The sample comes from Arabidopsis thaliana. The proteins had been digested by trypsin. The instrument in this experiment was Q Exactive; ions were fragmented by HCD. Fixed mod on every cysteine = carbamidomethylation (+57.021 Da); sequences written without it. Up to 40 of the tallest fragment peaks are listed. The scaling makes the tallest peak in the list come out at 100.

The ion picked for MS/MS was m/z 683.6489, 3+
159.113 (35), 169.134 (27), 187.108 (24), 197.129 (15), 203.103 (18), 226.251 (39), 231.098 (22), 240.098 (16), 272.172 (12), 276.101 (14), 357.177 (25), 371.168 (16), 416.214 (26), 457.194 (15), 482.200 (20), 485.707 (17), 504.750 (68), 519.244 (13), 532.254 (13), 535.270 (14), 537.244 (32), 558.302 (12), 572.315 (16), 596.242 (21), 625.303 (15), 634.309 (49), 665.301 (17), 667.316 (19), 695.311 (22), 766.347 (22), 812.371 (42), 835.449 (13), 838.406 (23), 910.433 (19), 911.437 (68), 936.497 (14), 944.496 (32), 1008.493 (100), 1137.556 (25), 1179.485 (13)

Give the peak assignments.
ion	m/z
y5	537.24
y6 +Q	665.30
y7 +F	812.37
y8 +V	911.44
y9 +P	1008.49
y9^2+	504.75
b2 +[Gln->pyro-Glu]-QQ	240.10
b4 +NQ	482.20
b6 +GG	596.24
b7 +V	695.31
b8 +A	766.35
y9-CH4SO	944.50
a7	667.32
internal-PV-CO	169.13
internal-PV	197.13
internal-AM[Oxidation]G	276.10
internal-QNQ	371.17

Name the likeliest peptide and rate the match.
{"[Gln->pyro-Glu]-QQNQGGVAM[Oxidation]GAPVFQGGM[Oxidation]TR": "99%"}